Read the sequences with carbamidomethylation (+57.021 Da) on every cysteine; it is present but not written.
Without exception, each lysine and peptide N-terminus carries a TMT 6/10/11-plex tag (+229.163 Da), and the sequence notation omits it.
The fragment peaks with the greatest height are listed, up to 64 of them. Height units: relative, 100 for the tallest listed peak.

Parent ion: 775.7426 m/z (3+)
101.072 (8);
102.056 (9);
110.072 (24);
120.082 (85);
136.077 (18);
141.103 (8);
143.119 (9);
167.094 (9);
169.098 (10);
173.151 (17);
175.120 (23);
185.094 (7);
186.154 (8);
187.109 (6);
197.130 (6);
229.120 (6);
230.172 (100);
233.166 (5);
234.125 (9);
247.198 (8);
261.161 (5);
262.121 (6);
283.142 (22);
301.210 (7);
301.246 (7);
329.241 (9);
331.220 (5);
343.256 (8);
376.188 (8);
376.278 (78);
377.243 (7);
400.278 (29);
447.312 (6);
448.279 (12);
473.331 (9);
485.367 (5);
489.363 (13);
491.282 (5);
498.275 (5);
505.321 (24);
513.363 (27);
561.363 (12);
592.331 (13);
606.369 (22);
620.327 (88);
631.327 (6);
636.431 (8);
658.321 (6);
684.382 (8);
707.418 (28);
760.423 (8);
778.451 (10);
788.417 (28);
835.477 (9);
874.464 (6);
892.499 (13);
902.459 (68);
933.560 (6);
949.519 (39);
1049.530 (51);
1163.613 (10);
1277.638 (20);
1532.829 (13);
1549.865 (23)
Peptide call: FGGEPANFLDVGGGATTEK
Reliability: confident
Other contenders: nothing close
Modifications: only the fixed ones | Formula: C98[13C]8H163N23[15N]2O33 | Calculated monoisotopic mass: 2324.2054 Da | Precursor error: +0.2 ppm | Cleavages seen: 17 of 18 | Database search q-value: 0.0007 | Species: Cupriavidus necator | Measured neutral mass: 2324.206 Da
Peak labels:
101.072 (8) ?;
102.056 (9) Imm-E;
110.072 (24) ?;
120.082 (85) Imm-F;
136.077 (18) ?;
141.103 (8) int. PA-28;
143.119 (9) ?;
167.094 (9) ?;
169.098 (10) int. PA;
173.151 (17) ?;
175.120 (23) ?;
185.094 (7) ?;
186.154 (8) ?;
187.109 (6) ?;
197.130 (6) ?;
229.120 (6) int. LD;
230.172 (100) cleaved tag;
233.166 (5) int. FL-28;
234.125 (9) int. NF-28;
247.198 (8) ?;
261.161 (5) int. FL;
262.121 (6) int. NF;
283.142 (22) int. PAN;
301.210 (7) ?;
301.246 (7) ?;
329.241 (9) ?;
331.220 (5) ?;
343.256 (8) ?;
376.188 (8) int. FLD;
376.278 (78) y1;
377.243 (7) b1;
400.278 (29) ?;
447.312 (6) ?;
448.279 (12) ?;
473.331 (9) ?;
485.367 (5) ?;
489.363 (13) ?;
491.282 (5) b3;
498.275 (5) ?;
505.321 (24) y2;
513.363 (27) ?;
561.363 (12) ?;
592.331 (13) a4;
606.369 (22) y3;
620.327 (88) b4;
631.327 (6) y17^3;
636.431 (8) ?;
658.321 (6) int. PANFLD;
684.382 (8) ?;
707.418 (28) y4;
760.423 (8) a6;
778.451 (10) y5;
788.417 (28) b6;
835.477 (9) y6;
874.464 (6) a7;
892.499 (13) y7;
902.459 (68) b7;
933.560 (6) ?;
949.519 (39) y8;
1049.530 (51) b8;
1163.613 (10) y10;
1277.638 (20) b10;
1532.829 (13) ?;
1549.865 (23) ?

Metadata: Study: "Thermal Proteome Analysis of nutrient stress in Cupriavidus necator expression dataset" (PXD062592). Sample origin: Cupriavidus necator H16. The proteins had been digested by trypsin. Which instrument? Q Exactive. These are deconvoluted peaks, so an ion of higher charge, the precursor included, can appear at its 1+ m/z.